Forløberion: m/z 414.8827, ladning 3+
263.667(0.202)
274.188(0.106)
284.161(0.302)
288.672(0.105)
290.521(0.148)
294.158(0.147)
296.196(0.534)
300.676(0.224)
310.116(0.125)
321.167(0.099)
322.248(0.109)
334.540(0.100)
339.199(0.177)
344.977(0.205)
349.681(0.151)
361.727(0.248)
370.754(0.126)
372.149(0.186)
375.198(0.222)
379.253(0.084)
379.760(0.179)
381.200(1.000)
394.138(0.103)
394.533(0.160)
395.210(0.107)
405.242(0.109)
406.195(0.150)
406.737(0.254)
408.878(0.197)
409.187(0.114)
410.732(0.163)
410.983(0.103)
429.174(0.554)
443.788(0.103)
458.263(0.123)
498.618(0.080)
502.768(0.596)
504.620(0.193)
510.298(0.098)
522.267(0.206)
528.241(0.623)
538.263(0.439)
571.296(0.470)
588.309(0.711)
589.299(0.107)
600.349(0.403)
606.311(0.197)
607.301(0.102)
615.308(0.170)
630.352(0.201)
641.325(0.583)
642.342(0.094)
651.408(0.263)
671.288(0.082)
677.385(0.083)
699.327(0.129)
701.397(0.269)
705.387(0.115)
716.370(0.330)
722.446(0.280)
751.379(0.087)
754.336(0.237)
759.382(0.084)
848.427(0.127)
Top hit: THRPGGVYEAR, 0.99
Mods: none
Precursor mass error: -0.2 ppm
Share of listed intensity explained: 30%
Source protein: 1,4-alpha-glucan branching enzyme GlgB (glgB, Q1D654)
Residues: 63-73
Measured neutral mass: 1241.626 Da
Peptide ends: one end was not made by the enzyme
Order not fixed by the main ion series: E9-R11
Ions assigned: 375.20 [y3], 381.20 [y10^3+], 395.21 [b3], 408.88 [precursor-H2O^3+], 502.77 [y9^2+], 538.26 [y4], 571.30 [y10^2+], 588.31 [b6-H2O], 606.31 [b6], 677.39 [a7], 705.39 [b7], 751.38 [y7], 848.43 [y8]

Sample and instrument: Organism(s): Myxococcus xanthus. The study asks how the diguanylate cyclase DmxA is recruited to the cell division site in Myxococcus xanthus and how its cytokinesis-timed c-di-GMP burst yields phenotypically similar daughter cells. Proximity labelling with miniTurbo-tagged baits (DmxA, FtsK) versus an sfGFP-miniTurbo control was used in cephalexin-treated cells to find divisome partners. Digestion of the proteins employed trypsin. The peptide ions were fragmented by HCD; the mass spectrometer was Orbitrap Exploris 480.